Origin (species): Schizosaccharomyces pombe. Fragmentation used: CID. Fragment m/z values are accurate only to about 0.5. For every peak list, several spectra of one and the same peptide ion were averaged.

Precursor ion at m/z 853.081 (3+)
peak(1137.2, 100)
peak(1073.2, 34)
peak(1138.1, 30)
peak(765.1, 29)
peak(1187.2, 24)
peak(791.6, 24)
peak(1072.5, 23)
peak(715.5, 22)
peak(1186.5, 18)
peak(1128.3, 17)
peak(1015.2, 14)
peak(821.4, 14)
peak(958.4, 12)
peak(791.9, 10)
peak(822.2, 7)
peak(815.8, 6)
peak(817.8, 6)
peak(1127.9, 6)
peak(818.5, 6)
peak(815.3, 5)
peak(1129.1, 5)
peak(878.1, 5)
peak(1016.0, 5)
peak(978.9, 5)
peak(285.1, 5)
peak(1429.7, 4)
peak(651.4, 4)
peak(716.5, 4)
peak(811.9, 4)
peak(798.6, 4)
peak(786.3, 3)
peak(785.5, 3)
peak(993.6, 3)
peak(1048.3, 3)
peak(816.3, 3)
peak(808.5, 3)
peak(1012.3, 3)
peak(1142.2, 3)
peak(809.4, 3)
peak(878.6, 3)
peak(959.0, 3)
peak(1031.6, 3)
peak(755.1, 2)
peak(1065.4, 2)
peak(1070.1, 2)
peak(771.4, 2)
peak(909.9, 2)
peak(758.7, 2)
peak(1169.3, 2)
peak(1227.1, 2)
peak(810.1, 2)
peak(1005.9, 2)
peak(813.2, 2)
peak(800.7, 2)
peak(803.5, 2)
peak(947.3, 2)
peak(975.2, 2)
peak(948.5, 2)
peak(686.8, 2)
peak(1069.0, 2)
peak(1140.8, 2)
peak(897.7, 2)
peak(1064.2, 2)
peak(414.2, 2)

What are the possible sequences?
{"NAVEDNC(cam)LIVGAGAFEVAC(cam)AAHLR": 0.99}

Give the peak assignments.
1137.2 = y21^2; 765.1 = y15^2; 791.6 = y22^3; 1072.5 = y20^2; 715.5 = y14^2 or y20^3; 1186.5 = y22^2; 1128.3 = y21-H2O^2 or b10; 1015.2 = y19^2; 821.4 = y16^2; 958.4 = y18^2; 878.1 = y17^2; 285.1 = b3; 1429.7 = y14; 651.4 = y12^2; 798.6 = y7; 786.3 = b7-NH3; 1031.6 = b20^2; 686.8 = y13^2; 414.2 = b4

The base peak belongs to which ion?
The peak at m/z 1137.2 comes from y21^2, that is, the last 21 residues (EDNCLIVGAGAFEVACAAHLR), charge 2+.

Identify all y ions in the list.
y7, y12, y13, y14, y15, y16, y17, y18, y19, y20, y21 and y22.